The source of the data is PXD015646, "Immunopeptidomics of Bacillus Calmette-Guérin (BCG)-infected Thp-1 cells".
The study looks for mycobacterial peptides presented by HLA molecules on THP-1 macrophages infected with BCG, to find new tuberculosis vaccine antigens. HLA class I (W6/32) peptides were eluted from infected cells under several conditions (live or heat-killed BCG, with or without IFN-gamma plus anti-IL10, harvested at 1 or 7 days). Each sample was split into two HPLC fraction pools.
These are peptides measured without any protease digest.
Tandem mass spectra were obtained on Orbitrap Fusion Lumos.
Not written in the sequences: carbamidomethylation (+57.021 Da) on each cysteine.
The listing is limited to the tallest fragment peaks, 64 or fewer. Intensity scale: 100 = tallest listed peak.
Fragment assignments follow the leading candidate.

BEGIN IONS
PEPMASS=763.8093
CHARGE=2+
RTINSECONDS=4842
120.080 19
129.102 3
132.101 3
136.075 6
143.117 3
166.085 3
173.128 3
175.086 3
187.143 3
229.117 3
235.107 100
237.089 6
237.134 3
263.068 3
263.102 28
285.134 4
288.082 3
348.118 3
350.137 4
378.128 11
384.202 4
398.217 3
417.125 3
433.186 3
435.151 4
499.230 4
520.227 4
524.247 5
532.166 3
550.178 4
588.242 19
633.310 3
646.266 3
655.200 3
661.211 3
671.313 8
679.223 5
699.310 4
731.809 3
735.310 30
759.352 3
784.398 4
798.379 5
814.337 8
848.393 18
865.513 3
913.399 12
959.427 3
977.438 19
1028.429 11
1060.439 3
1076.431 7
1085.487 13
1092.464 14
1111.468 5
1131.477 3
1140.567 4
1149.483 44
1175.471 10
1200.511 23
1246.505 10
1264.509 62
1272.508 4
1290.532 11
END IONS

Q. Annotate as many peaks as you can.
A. 120.080 (imm(F)); 235.107 (a2); 237.089 (y2); 237.134 (int. HV); 263.068 (int. DM(+15.99)); 263.102 (b2); 285.134 (int. FH); 288.082 (int. DGD); 350.137 (a3); 378.128 (b3); 384.202 (int. FHV); 398.217 (int. IFH); 417.125 (int. DGDE); 435.151 (b4); 499.230 (int. FHVD); 524.247 (y5-64); 532.166 (b5-18); 550.178 (b5); 588.242 (y5); 661.211 (b6-18); 671.313 (y6-64); 679.223 (b6); 731.809 (precursor-64(2+)); 735.310 (y6); 784.398 (y7-64); 848.393 (y7); 959.427 (y8-18); 977.438 (y8); 1076.431 (b9); 1085.487 (y10-64); 1092.464 (y9); 1131.477 (y10-18); 1149.483 (y10); 1200.511 (y11-64); 1246.505 (y11-18); 1264.509 (y11); 1272.508 (b11-18); 1290.532 (b11)

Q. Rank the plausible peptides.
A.
#1 DFDGDEIFHVDM(+15.99)A	high